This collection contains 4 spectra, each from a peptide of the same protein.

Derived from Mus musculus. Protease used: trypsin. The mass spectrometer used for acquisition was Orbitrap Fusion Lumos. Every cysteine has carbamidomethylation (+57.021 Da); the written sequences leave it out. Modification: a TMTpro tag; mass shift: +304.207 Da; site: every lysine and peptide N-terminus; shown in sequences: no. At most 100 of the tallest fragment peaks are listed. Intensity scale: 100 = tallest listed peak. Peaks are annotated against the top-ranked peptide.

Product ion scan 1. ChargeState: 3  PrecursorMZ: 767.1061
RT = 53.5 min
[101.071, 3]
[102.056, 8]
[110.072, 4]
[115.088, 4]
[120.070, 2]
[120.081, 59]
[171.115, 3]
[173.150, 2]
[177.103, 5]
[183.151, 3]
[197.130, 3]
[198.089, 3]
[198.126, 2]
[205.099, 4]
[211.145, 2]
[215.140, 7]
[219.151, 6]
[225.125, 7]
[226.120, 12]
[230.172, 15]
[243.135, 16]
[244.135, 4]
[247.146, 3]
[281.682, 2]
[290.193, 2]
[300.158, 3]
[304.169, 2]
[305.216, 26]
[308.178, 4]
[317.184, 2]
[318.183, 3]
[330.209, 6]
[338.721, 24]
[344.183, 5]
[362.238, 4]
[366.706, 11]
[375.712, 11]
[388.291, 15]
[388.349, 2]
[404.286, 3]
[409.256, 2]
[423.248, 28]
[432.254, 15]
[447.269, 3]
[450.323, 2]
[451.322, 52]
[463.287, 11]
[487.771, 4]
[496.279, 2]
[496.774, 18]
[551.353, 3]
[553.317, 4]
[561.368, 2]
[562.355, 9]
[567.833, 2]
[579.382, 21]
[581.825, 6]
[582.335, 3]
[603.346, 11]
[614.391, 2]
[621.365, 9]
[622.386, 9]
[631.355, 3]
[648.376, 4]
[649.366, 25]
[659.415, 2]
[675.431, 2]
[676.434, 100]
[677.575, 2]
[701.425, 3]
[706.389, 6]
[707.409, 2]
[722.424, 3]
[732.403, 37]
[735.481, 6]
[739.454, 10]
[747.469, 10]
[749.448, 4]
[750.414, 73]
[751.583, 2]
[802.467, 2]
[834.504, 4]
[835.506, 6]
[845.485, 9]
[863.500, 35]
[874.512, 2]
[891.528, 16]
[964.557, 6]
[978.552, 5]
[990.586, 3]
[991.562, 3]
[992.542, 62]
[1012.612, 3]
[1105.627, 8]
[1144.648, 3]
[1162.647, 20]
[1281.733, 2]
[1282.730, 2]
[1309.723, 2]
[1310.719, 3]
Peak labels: 451.32 = y1; 579.38 = y2; 290.19 = y2++; 676.43 = y3; 338.72 = y3++; 747.47 = y4; 834.50 = y5; 891.53 = y6; 990.59 = y7; 362.24 = b1; 463.29 = b2; 649.37 = b3; 750.41 = b4; 863.50 = b5; 992.54 = b6; 1105.63 = b7; 1162.65 = b8; 1309.72 = b9; 561.37 = y2-H2O; 562.36 = y2-NH3; 281.68 = y2-NH3++; 659.42 = y3-NH3; 330.21 = y3-NH3++; 631.36 = b3-H2O; 732.40 = b4-H2O; 845.49 = b5-H2O; 1144.65 = b8-H2O; 621.37 = a3; 722.42 = a4; 835.51 = a5; 171.12 = int(LG); 177.10 = int(GF-CO); 197.13 = int(TL-H2O); 198.13 = int(PQ-CO); 205.10 = int(GF); 215.14 = int(TL); 219.15 = int(FV-CO); 225.13 = int(LE-H2O); 226.12 = int(PQ); 243.14 = int(LE); 247.15 = int(FV); 300.16 = int(ELG); 304.17 = int(GFV); 318.18 = int(LGF); 344.18 = int(TLE); 101.07 = immonium Q; 102.06 = immonium E; 120.08 = immonium F; 305.22 = whole tag; 1310.72 = b9 iso1
Potential peptides:
* GTWTLELGFVGSAPQK	0.99

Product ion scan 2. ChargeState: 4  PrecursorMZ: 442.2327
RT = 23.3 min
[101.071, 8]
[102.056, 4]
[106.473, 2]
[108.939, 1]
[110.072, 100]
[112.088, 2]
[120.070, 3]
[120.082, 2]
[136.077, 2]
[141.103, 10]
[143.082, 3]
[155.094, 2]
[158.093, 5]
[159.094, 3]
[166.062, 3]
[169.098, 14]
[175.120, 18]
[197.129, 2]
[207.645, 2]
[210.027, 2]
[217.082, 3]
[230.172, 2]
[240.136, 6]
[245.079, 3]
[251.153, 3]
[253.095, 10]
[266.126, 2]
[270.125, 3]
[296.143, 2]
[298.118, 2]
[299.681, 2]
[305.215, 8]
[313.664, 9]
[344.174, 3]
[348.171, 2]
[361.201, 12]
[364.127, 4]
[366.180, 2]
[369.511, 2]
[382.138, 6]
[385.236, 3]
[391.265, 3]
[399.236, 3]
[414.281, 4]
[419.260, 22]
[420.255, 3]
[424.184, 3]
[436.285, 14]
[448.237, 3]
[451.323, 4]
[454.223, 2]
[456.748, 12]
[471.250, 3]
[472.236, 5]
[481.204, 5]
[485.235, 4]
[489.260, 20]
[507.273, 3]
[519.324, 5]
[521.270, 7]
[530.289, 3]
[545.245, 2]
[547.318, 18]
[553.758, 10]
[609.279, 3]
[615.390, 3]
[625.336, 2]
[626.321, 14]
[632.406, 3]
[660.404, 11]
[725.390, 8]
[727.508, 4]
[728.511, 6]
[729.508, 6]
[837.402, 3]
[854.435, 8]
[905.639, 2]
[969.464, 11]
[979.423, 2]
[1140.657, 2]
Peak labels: 175.12 = y1; 361.20 = y2; 489.26 = y3; 626.32 = y4; 313.66 = y4++; 725.39 = y5; 854.44 = y6; 969.46 = y7; 485.24 = y7++; 553.76 = y8++; 369.51 = y8+++; 419.26 = b1; 547.32 = b2; 660.40 = b3; 399.24 = b4++; 456.75 = b5++; 521.27 = b6++; 158.09 = y1-NH3; 344.17 = y2-NH3; 471.25 = y3-H2O; 472.24 = y3-NH3; 837.40 = y6-NH3; 545.25 = y8-NH3++; 530.29 = b2-NH3; 448.24 = b5-NH3++; 391.27 = a1; 519.32 = a2; 632.41 = a3; 217.08 = int(DE-CO); 245.08 = int(DE); 251.15 = int(LH); 253.10 = int(HD); 266.13 = int(HQ); 364.13 = int(HDE-H2O); 366.18 = int(LHD); 382.14 = int(HDE); 481.20 = int(HDEV); 101.07 = immonium Q; 102.06 = immonium E; 110.07 = immonium H; 112.09 = immonium R-NH3; 159.09 = immonium W; 305.22 = whole tag
Potential peptides:
* NQLHDEVHQWR	0.99

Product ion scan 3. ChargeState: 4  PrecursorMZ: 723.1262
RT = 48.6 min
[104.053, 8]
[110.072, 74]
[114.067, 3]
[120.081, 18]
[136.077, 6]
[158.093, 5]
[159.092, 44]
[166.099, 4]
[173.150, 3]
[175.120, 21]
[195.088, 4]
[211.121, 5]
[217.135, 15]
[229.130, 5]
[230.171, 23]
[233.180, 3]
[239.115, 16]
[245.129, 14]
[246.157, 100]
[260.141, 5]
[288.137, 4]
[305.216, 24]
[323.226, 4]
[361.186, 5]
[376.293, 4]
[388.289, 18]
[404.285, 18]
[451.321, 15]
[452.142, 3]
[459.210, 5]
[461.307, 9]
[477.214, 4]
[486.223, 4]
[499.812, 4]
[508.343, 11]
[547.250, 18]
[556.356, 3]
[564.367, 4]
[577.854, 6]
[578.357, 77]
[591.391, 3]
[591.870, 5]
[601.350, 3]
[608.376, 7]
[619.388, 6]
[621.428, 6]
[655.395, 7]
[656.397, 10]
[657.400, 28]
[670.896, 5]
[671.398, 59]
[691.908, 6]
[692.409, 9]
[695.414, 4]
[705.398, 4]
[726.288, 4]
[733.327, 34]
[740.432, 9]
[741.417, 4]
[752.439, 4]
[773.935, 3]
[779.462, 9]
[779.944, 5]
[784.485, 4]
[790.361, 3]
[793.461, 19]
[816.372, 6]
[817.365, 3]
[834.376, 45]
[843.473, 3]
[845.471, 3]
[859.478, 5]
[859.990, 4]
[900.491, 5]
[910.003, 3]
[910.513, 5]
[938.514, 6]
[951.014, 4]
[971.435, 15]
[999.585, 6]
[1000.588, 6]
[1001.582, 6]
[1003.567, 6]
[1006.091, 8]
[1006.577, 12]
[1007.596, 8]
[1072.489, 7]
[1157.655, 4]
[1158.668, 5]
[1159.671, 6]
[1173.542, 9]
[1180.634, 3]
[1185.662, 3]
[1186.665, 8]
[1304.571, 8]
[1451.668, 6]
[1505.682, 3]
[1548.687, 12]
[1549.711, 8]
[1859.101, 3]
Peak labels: 175.12 = y1; 246.16 = y2; 361.19 = y3; 547.25 = y5; 733.33 = y6; 834.38 = y7; 971.44 = y8; 486.22 = y8++; 1072.49 = y9; 1173.54 = y10; 1304.57 = y11; 1548.69 = y13; 404.29 = b1; 461.31 = b2; 608.38 = b3; 578.36 = b5++; 671.40 = b6++; 793.46 = b8++; 158.09 = y1-NH3; 229.13 = y2-NH3; 816.37 = y7-H2O; 477.21 = y8-H2O++; 705.40 = b4-H2O; 900.49 = b10-H2O++; 951.01 = b11-H2O++; 376.29 = a1; 211.12 = int(TH-CO); 217.14 = int(PF-CO); 239.12 = int(TH); 245.13 = int(PF); 260.14 = int(TW-CO); 288.14 = int(TW); 619.39 = int(KW); 104.05 = immonium M; 110.07 = immonium H; 120.08 = immonium F; 159.09 = immonium W; 305.22 = whole tag
Potential peptides:
* VGFDKWPFMTTHTWGEDAR	0.99

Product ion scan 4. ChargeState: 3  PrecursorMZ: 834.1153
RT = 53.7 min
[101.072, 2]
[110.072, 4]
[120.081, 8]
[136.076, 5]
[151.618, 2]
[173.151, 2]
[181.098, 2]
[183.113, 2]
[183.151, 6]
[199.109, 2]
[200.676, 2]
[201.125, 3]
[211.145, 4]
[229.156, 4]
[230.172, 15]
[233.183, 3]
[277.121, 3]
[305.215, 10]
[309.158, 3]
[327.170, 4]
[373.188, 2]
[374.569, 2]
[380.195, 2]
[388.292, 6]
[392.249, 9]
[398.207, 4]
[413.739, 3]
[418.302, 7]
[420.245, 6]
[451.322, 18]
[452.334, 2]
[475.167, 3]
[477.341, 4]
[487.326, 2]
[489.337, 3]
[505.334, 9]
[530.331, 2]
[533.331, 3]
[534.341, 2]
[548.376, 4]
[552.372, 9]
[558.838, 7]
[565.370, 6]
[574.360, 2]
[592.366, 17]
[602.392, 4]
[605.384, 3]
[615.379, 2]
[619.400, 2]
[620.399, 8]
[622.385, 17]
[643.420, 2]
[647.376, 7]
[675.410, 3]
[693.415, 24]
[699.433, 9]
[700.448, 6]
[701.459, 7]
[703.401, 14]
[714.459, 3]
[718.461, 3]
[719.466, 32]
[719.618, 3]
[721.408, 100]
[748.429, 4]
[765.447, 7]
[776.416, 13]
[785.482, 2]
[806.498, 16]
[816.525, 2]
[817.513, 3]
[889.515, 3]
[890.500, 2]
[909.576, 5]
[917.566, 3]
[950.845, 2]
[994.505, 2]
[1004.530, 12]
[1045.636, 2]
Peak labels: 451.32 = y1; 552.37 = y2; 699.43 = y3; 909.58 = y5; 420.25 = b1; 533.33 = b2; 647.38 = b3; 776.42 = b4; 1004.53 = b6; 392.25 = a1; 505.33 = a2; 120.08 = immonium F; 305.22 = whole tag
Potential peptides:
* DINEIDINMNDPLFTK	0.99

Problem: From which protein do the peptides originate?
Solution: Neuroendocrine convertase 2 (Pcsk2, P21661).

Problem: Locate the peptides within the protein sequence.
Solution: DINEIDINMNDPLFTK (112-127), NQLHDEVHQWR (419-429), VGFDKWPFMTTHTWGEDAR (546-564), GTWTLELGFVGSAPQK (565-580).

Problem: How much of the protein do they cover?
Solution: 62/637 residues (10%).